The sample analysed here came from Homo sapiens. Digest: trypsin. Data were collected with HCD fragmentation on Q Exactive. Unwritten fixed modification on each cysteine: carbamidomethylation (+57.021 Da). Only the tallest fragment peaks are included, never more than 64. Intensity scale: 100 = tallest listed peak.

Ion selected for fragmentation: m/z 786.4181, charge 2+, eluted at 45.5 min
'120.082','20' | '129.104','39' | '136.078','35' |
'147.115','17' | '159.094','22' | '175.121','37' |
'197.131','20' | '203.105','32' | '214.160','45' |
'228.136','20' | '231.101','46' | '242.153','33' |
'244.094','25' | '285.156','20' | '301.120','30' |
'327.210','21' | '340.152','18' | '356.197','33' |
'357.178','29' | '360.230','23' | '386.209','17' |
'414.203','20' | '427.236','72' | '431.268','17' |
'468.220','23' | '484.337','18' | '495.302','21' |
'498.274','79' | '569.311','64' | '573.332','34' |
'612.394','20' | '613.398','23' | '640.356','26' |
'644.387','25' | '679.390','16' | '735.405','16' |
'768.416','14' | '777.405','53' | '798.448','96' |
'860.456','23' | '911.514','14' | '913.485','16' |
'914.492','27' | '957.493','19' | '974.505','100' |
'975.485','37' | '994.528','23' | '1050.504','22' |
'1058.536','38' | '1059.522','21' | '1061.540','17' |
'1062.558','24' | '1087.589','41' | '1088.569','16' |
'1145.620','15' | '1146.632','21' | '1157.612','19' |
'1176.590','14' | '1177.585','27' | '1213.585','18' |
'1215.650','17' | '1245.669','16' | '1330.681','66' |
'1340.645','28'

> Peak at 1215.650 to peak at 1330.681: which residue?
The peaks are 115.031 apart, matching aspartate (D) with residue mass 115.027.

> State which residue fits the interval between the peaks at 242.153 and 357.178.
Taking the difference yields 115.025, in agreement with aspartate (D), residue mass 115.027.

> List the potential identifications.
QIDQINTDLNLER
ID confidence: 0.99

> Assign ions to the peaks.
y1 at 175.12 | a2 at 214.16 | b2 at 242.15 | b3-17 at 340.15 | QIN internal at 356.20 | b3 at 357.18 | b4-17 at 468.22 | y5 at 644.39 | p-18^2+ at 777.41 | y7 at 860.46 | y8 at 974.51 | y9 at 1087.59 | y10 at 1215.65 | y11 at 1330.68

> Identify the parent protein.
Myosin-9 (MYH9, P35579), residues 1758 to 1770.

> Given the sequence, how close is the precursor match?
The deviation from the calculated m/z of 786.4048 is +16.9 ppm.